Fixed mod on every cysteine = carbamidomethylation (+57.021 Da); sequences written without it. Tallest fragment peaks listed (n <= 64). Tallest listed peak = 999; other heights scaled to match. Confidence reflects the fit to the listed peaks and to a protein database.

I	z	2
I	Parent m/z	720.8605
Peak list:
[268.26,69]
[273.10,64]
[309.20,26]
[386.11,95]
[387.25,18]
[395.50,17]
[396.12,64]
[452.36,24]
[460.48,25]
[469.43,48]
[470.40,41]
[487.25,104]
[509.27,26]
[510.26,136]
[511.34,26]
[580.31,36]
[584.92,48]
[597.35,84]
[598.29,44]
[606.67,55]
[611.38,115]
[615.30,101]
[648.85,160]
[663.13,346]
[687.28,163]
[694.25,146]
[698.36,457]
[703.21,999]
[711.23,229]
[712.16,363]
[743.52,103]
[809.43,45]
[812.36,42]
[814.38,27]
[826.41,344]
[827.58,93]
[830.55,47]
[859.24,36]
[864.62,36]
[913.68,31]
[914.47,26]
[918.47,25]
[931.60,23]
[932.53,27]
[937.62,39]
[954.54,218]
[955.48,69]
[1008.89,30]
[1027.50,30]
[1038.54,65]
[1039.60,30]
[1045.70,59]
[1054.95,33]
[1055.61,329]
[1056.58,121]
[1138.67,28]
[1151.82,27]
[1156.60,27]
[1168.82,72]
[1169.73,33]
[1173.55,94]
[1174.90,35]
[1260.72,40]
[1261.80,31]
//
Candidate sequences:
#1 GSQITQQSTNQSR[Label:13C(6)]	very strong
Chemical formula: C49[13C]6H95N21O24
Calculated mass: 1439.7060 Da
Mass error: +0.3 ppm
Cleavages seen: 11 of 12
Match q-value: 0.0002
From protein: Cyclin-dependent kinase 9 (CDK9, P50750)
Position in protein: 346-358
Annotation: 268.26 (y2) | 273.10 (b3) | 386.11 (b4) | 387.25 (b4 iso1) | 396.12 (y3) | 487.25 (b5) | 510.26 (y4) | 511.34 (y4 iso1) | 584.92 (y10^2+) | 597.35 (b6-18) | 611.38 (y5) | 615.30 (b6) | 648.85 (y11^2+) | 698.36 (y6) | 712.16 (p-18^2+) | 743.52 (b7) | 809.43 (y7-17) | 812.36 (b8-18) | 826.41 (y7) | 827.58 (y7 iso1) | 830.55 (b8) | 931.60 (b9) | 954.54 (y8) | 955.48 (y8 iso1) | 1027.50 (b10-18) | 1038.54 (y9-17) | 1039.60 (y9-17 iso1) | 1055.61 (y9) | 1056.58 (y9 iso1) | 1156.60 (b11-17) | 1173.55 (b11) | 1260.72 (b12) | 1261.80 (b12 iso1)

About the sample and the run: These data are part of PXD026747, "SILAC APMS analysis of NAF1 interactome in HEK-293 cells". Sample species: Homo sapiens. The sample: strain: Flp-In T-REx 293; material: cells; time: 3 h induction. Digestion protease: trypsin. For these measurements the instrument was LTQ Orbitrap Elite. Fragments were measured at unit resolution, so match them within 0.5 m/z.